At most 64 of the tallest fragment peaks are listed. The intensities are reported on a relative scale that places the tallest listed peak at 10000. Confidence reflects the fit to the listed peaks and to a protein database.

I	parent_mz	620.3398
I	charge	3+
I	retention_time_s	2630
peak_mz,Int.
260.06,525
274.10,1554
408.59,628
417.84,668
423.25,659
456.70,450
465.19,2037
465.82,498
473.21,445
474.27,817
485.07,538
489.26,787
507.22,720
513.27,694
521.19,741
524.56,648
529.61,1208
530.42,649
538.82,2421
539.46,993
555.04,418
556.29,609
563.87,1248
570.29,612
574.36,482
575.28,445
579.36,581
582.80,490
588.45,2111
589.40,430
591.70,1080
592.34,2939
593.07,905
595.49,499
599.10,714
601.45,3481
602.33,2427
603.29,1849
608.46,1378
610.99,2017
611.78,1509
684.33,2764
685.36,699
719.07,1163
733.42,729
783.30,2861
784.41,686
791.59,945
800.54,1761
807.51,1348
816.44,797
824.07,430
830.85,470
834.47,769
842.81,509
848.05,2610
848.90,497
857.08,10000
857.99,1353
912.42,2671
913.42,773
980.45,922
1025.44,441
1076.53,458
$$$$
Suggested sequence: GHQVVVLTLEVNM(ox)YIK (prob. 0.99)
Explained intensity: 62%; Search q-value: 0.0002
Identified fragments: 857.08 b15^2, 601.45 y15^3, 592.34 a6, 783.30 y6, 684.33 y5, 912.42 y7, 848.05 b15-H2O^2, 538.82 b10^2, 588.45 b11^2, 465.19 b9-H2O^2, 800.54 b14^2, 563.87 y9^2, 719.07 b13^2, 791.59 b14-H2O^2, 474.27 b9^2, 816.44 b8-H2O, 913.42 y7+i, 834.47 b8, 521.19 b5, 733.42 b7, 685.36 y5+i, 513.27 y8^2, 784.41 y6+i, 417.84 b8^2, 423.25 y3, 570.29 y4, 260.06 y2, 1076.53 b10, 1025.44 y8

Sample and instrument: Recorded for this sample: run type: standard; material: synthetic tryptic peptide pool. MS2 spectra: CID, acquired on Orbitrap Fusion ETD. Fragment tolerance: 0.5 m/z. No biological sample was used; the peptides were synthesised.